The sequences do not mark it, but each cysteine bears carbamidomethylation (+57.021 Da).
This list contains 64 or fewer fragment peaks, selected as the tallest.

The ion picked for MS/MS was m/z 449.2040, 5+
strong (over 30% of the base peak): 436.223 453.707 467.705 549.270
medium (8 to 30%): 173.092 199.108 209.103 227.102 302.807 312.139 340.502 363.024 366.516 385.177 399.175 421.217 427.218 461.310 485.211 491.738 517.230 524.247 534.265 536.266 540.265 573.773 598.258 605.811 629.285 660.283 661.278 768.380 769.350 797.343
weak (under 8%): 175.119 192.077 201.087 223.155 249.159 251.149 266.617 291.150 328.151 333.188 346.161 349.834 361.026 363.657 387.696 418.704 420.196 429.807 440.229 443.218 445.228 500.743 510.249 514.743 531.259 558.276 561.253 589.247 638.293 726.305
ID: AHHGEAGHHLPEPS(+79.97)SRETGR
P(correct): 45%
Alternative assignments: AHHGEAGHHLPEPSS(+79.97)RETGR 45%; AHHGEAGHHLPEPSSRET(+79.97)GR 5%
Species: Homo sapiens
Observed mass: 2240.984 Da
Identified fragments for the leading candidate:
549.270: y10-98^2
436.223: y8-98^2
467.705: b9^2
797.343: b8
399.175: b8^2
209.103: b2
312.139: b9^3
385.177: b4-18
227.102: internal PE
524.247: b10^2
199.108: internal PE-28
485.211: y8^2
173.092: internal EA-28
598.258: y10^2
660.283: b7
769.350: a8
605.811: y11-98^2
589.247: y10-18^2
387.696: y7-98^2
175.119: y1
201.087: internal EA
251.149: internal HL
349.834: b10^3
346.161: b3
500.743: y9-98^2
561.253: parent^4
445.228: internal GHHL
266.617: b5^2
223.155: internal HL-28
333.188: y3
328.151: b3-18

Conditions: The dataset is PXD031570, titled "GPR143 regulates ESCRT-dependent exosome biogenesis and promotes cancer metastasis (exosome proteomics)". The sample derives from Homo sapiens. Conditions of this sample: strain: MCF7; material: exosomes. MS instrument: Q Exactive.